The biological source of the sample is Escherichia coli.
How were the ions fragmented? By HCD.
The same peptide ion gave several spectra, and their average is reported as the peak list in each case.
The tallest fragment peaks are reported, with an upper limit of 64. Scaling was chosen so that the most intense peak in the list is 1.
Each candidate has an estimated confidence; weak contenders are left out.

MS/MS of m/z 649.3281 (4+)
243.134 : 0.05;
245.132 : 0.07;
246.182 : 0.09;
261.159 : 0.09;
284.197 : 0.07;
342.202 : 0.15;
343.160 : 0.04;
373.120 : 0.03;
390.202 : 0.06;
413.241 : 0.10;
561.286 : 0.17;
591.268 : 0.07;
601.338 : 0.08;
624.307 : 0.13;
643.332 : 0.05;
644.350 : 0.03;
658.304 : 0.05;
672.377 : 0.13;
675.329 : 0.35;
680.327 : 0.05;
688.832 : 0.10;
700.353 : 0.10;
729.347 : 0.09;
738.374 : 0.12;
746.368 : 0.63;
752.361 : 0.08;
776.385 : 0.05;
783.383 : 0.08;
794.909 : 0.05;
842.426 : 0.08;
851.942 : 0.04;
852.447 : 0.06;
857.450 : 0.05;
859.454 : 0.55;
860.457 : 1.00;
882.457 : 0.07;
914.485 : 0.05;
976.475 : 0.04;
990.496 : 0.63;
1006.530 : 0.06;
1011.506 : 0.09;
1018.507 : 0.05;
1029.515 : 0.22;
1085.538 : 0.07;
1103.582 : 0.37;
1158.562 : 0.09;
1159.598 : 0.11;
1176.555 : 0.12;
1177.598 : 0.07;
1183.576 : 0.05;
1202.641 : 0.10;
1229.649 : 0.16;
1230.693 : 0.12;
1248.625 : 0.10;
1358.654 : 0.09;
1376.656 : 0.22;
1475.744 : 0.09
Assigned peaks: y2 = 246.18; b3 = 342.20; b4 = 413.24; y5 = 561.29; y6-NH3 = 658.30; y6 = 675.33; b7 = 700.35; y7-NH3 = 729.35; y7 = 746.37; y14++ = 783.38; y8-NH3 = 842.43; y8 = 859.45; b9-H2O = 882.46; b10-H2O = 1011.51; b10 = 1029.52; b11-H2O = 1158.56; b11 = 1176.56; y22++ = 1183.58; b13-H2O = 1358.65; b13 = 1376.66; b14 = 1475.74
Ranked matches: {"LDIATGETVEFAEVLM[Oxidation]IANGEEVK": "firm"}
Modified residues: oxidation on M16
Calculated mass: 2593.2833 Da
Intensity explained: 44%
Source protein: Large ribosomal subunit protein bL21 (rplU, P0AG48)
Taxon: Escherichia coli